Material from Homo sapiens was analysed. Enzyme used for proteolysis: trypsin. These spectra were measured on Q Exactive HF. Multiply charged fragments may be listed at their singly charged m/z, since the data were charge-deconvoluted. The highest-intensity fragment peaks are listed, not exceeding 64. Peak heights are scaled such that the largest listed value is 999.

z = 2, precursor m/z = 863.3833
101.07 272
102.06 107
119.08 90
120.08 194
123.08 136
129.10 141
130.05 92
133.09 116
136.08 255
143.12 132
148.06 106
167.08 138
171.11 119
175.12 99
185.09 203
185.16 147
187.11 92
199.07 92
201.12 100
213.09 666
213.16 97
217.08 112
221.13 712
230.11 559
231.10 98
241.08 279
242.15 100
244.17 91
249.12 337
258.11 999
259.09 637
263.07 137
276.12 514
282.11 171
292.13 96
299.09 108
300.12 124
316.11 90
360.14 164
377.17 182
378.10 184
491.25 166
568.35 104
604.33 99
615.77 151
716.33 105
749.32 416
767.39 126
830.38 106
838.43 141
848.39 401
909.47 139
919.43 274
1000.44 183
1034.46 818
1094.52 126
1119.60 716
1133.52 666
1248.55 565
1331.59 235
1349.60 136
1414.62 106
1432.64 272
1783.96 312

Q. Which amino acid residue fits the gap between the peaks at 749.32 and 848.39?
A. Difference 99.07, in line with valine (V) (residue mass 99.07).

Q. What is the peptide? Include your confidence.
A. TFTFDHVADVDTTQE
Conf.: high

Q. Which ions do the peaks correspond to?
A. y_2-H2O (258.11) | b_9 (1034.46) | a_2 (221.13) | b_10 (1133.52) | y_2-NH3 (259.09) | b_11 (1248.55) | int TQ (230.11) | y_2 (276.12) | b_6 (749.32) | b_7 (848.39) | b_2 (249.12) | b_8 (919.43) | imm Q (101.07) | b_13-H2O (1432.64) | b_12-H2O (1331.59) | imm F (120.08) | y_3 (377.17) | y_3-NH3 (360.14) | b_11-H2O^2 (615.77) | b_12 (1349.60) | int VA-CO (143.12) | int VA (171.11) | int DT (217.08) | imm E (102.06) | b_7-H2O (830.38) | y_1 (148.06) | y_1-H2O (130.05) | int DT-H2O (199.07)

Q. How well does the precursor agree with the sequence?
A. The mass error is -0.5 ppm, as the calculated m/z is 863.3838.

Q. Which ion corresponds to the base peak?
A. The peak at m/z 258.11 is the ion y_2-H2O, which here means the last 2 residues (QE), charge 1+ after loss of water.

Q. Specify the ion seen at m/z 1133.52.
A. Ion: b_10. m/z: 1133.52. Corresponds to the first 10 residues (TFTFDHVADV), charge 1+.